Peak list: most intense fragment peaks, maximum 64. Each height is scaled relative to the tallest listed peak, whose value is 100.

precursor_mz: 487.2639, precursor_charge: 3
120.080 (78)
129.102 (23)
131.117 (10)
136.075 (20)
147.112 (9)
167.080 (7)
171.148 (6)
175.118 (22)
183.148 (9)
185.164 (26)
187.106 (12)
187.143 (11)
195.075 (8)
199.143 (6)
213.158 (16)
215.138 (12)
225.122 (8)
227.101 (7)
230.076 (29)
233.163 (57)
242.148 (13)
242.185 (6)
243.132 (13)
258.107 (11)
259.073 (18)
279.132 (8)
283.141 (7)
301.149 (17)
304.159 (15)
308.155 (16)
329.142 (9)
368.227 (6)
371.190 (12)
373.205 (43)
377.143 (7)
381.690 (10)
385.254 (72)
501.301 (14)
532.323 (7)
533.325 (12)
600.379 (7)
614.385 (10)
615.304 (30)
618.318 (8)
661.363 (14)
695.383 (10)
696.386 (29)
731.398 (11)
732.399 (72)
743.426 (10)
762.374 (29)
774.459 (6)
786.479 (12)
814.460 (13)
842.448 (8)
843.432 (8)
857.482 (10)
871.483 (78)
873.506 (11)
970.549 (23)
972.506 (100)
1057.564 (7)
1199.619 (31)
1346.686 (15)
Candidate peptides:
- LFGGDVGAELKPEK (0.99)
PTMs: none
Molecular formula: C66H106N16O21
Calculated monoisotopic mass: 1458.7718 Da
Observed mass: 1458.770 Da
Residues whose order the peaks leave open: G3-D5, P12-E13
Fragment annotation:
120.080 (78) imm F
129.102 (23) y1-H2O
131.117 (10) ?
136.075 (20) ?
147.112 (9) y1
167.080 (7) ?
171.148 (6) ?
175.118 (22) ?
183.148 (9) ?
185.164 (26) ?
187.106 (12) y3²⁺
187.143 (11) ?
195.075 (8) ?
199.143 (6) ?
213.158 (16) ?
215.138 (12) ?
225.122 (8) ?
227.101 (7) ?
230.076 (29) int. GGD
233.163 (57) a2
242.148 (13) y4-H2O²⁺
242.185 (6) ?
243.132 (13) ?
258.107 (11) int. GAE
259.073 (18) ?
279.132 (8) ?
283.141 (7) ?
301.149 (17) ?
304.159 (15) ?
308.155 (16) ?
329.142 (9) int. GGDV
368.227 (6) ?
371.190 (12) int. GAEL
373.205 (43) y3
377.143 (7) int. FGGD
381.690 (10) ?
385.254 (72) ?
501.301 (14) y4
532.323 (7) ?
533.325 (12) ?
600.379 (7) ?
614.385 (10) y5
615.304 (30) ?
618.318 (8) ?
661.363 (14) ?
695.383 (10) ?
696.386 (29) ?
731.398 (11) ?
732.399 (72) ?
743.426 (10) y6
762.374 (29) ?
774.459 (6) ?
786.479 (12) ?
814.460 (13) y7
842.448 (8) ?
843.432 (8) ?
857.482 (10) ?
871.483 (78) y8
873.506 (11) ?
970.549 (23) y9
972.506 (100) ?
1057.564 (7) ?
1199.619 (31) y12
1346.686 (15) y13

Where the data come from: Sample source (organism): Arabidopsis thaliana. Digestion was done with trypsin. The instrument was Q Exactive. Peaks come from MaxQuant's processed lists, in which most multiply charged fragments are given as 1+.